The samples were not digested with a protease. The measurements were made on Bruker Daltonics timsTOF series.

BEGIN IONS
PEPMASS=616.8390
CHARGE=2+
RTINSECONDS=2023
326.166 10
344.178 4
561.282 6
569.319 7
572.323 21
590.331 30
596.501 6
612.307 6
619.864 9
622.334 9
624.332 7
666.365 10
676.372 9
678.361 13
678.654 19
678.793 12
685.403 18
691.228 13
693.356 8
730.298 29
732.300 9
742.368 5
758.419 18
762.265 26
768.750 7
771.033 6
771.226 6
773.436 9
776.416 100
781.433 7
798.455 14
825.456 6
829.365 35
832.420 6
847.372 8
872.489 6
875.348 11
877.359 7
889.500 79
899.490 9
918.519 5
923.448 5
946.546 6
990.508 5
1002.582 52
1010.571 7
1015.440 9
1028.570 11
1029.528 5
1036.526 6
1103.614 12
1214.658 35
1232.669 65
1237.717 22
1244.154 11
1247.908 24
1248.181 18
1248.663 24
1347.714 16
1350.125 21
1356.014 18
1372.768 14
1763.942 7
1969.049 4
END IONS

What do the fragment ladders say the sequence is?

For the precursor at m/z 616.8390 in charge state 2+, the neutral mass is 1231.663 Da.

With water plus a proton (19.018) as the starting point, the y ladder from the C-terminus reads:
y? 590.331: +571.313 = a stretch that the mass alone does not identify
y? 776.416: +186.085 = W
y? 889.500: +113.084 = L/I
y? 1002.582: +113.082 = L/I
y? 1103.614: +101.032 = T
Gap from the last y ion to MH+: 129.06 = E

b fragments, read from the N-terminus, starting with one proton (1.007):
b? 344.178: +343.171 = a stretch that the mass alone does not identify
b? 1028.570: +684.392 = a stretch that the mass alone does not identify
What remains between the final b ion and the whole peptide (MH+, less water)? 186.09 = W

From b 1028.570, y 590.331 and the neutral mass: 385.22 = a stretch that the mass alone does not identify

Partial sequence: ETLLW(385.22 Da)W. Read L as L or I.

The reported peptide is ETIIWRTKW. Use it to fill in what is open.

- RTK: calculated 385.244, observed 385.22
The peptide's calculated mass is 1231.671 Da.

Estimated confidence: 99%
Peak assignments: [(326.166, "b3-H2O+"), (344.178, "b3+"), (572.323, "y4-H2O+"), (590.331, "y4+"), (758.419, "y5-H2O+"), (776.416, "y5+"), (781.433, "b6-H2O+"), (872.489, "y6-NH3+"), (889.500, "y6+"), (1002.582, "y7+"), (1010.571, "b8-H2O+"), (1028.570, "b8+"), (1103.614, "y8+"), (1232.669, "precursor+")]